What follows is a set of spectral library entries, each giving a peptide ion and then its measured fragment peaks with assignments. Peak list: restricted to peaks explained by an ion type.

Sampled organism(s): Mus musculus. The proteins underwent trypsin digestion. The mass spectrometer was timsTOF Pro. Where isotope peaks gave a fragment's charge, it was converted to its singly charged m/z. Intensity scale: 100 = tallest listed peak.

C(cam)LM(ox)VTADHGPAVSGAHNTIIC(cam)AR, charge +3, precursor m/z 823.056
  mz = 421.15 rel = 2 ann = b3
  mz = 519.27 rel = 1 ann = y4
  mz = 520.22 rel = 2 ann = b4
  mz = 733.40 rel = 3 ann = y6
  mz = 847.44 rel = 3 ann = y7
  mz = 984.50 rel = 2 ann = y8
  mz = 1199.59 rel = 3 ann = y11
  mz = 1523.77 rel = 3 ann = y15
  mz = 1620.72 rel = 2 ann = b16
  mz = 1660.83 rel = 3 ann = y16
  mz = 1734.76 rel = 1 ann = b17
  mz = 1775.86 rel = 3 ann = y17
  mz = 1846.89 rel = 5 ann = y18
  mz = 1947.94 rel = 8 ann = y19
  mz = 2047.01 rel = 6 ann = y20
  mz = 2194.05 rel = 8 ann = y21
  mz = 2467.16 rel = 100 ann = precursor
Assignment confidence: 99%

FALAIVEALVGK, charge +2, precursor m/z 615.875
  mz = 204.13 rel = 3 ann = y2
  mz = 219.11 rel = 8 ann = b2
  mz = 256.16 rel = 6 ann = internal-ALA
  mz = 298.21 rel = 5 ann = internal-LAI
  mz = 300.15 rel = 7 ann = internal-VEA
  mz = 303.20 rel = 12 ann = y3
  mz = 314.17 rel = 6 ann = internal-EAL
  mz = 314.18 rel = 3 ann = b3-H2O
  mz = 332.19 rel = 30 ann = b3
  mz = 342.20 rel = 10 ann = internal-IVE
  mz = 403.23 rel = 19 ann = b4
  mz = 413.24 rel = 30 ann = internal-AIVE
  mz = 416.28 rel = 16 ann = y4
  mz = 487.32 rel = 24 ann = y5
  mz = 516.32 rel = 3 ann = b5
  mz = 715.43 rel = 100 ann = y7
  mz = 744.43 rel = 4 ann = b7
  mz = 828.52 rel = 79 ann = y8
  mz = 899.55 rel = 86 ann = y9
  mz = 1012.64 rel = 27 ann = y10
  mz = 1083.68 rel = 13 ann = y11
Assignment confidence: 99%